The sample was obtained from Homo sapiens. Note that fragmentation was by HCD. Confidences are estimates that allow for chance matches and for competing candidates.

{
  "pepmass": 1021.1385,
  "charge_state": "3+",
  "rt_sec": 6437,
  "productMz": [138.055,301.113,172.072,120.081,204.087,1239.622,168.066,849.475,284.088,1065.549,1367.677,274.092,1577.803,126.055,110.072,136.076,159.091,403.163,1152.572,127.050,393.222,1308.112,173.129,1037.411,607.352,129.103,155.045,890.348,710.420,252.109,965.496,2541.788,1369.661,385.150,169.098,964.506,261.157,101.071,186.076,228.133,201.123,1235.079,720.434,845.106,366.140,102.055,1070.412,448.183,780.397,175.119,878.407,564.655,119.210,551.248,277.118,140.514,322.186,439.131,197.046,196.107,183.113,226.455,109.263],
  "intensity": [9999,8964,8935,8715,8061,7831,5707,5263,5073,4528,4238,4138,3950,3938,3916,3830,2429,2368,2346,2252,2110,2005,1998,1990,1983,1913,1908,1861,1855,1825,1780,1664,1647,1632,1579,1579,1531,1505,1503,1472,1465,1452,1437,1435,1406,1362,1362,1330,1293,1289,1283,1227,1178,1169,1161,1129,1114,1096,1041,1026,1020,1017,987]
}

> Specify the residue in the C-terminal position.
R (arginine).

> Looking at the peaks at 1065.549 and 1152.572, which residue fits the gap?
The spacing of 87.023 matches serine (S), whose residue mass is 87.032.

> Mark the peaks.
101.071 imm Q | 102.055 imm E | 110.072 imm H | 120.081 imm F | 136.076 imm Y | 155.045 b2-NH3+ | 172.072 b2+ | 173.129 internal LS-CO | 175.119 y1+ | 183.113 internal LS-H2O | 201.123 internal LS | 252.109 internal HN | 277.118 internal EF | 284.088 b3-NH3+ | 301.113 b3+ | 322.186 y2+ | 393.222 y3+ | 448.183 b4+ | 607.352 y5+ | 720.434 y6+ | 780.397 y14-H2O++ | 849.475 y7+ | 964.506 y8+ | 1065.549 y9+ | 1152.572 y10+ | 1239.622 y11+ | 1367.677 y12+ | 1577.803 y14+

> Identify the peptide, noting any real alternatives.
GNEFFC[Carbamidomethyl]YDLSHNPIQSSTDEITLAFR
Estimated probability: 99%
Competing matches: none

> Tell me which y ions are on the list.
y1, y2, y3, y5, y6, y7, y8, y9, y10, y11, y12 and y14.